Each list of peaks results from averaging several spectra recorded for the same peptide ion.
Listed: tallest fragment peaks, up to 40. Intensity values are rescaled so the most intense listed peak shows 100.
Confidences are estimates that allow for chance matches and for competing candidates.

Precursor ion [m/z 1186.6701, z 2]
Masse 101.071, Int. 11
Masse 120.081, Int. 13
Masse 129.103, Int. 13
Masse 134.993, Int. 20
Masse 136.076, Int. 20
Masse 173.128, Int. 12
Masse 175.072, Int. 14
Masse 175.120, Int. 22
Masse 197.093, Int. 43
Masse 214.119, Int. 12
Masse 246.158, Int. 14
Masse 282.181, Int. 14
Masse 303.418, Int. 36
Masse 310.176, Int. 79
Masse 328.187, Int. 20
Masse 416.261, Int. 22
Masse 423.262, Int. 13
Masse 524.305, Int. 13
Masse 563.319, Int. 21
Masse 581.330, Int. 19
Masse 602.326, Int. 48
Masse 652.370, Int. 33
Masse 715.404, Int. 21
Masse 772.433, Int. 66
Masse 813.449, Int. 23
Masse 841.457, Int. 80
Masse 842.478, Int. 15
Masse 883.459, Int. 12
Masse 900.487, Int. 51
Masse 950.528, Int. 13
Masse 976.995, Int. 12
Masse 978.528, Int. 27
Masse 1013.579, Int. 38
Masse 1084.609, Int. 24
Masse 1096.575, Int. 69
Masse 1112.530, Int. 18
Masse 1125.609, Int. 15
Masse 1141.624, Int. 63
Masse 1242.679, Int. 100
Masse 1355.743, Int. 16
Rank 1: M[Oxidation]GKLTGKTALITGALQGIGEGIAR, near certain, 99%
Modified residues: oxidation on M1
Formula: C102H182N30O32S
Theoretical neutral mass: 2371.3257 Da
Share of listed intensity explained: 43%
Bond coverage: 12 of 23
Protein match: Oxidoreductase UcpA (ucpA, P37440)
Residues: 1-24
Order not fixed by the main ion series: M1-L10, G19-E20, G21-I22
Fragment annotation: imm(Q) 101.071; y1 175.120; y2 246.158; y4 416.261; y6 602.326; y7 715.404; y8 772.433; y9-17 883.459; y9 900.487; y10 1013.579; y11 1084.609; y12 1141.624; y13 1242.679; y14 1355.743

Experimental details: The sample is from Escherichia coli. MS/MS fragmentation: HCD.